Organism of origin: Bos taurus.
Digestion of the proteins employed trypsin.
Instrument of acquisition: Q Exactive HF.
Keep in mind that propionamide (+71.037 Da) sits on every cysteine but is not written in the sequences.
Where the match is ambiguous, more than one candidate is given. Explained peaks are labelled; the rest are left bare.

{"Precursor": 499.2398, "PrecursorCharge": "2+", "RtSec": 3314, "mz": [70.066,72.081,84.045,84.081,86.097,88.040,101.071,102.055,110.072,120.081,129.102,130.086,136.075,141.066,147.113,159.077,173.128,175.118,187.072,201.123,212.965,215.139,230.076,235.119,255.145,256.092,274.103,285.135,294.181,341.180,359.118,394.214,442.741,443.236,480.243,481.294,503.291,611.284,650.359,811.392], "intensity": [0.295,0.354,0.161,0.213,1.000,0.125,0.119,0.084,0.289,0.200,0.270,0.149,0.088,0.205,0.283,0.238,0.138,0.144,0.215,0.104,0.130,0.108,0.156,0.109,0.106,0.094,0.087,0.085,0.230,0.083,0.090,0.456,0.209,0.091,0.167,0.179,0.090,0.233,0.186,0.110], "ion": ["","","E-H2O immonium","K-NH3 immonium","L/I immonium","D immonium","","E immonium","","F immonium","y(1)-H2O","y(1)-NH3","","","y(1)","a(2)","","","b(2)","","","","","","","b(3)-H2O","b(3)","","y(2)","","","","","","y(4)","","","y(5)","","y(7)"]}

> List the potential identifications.
* ADSLMGEFK [90%]

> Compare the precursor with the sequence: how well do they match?
Calculated m/z 499.2366 implies an error of +6.4 ppm.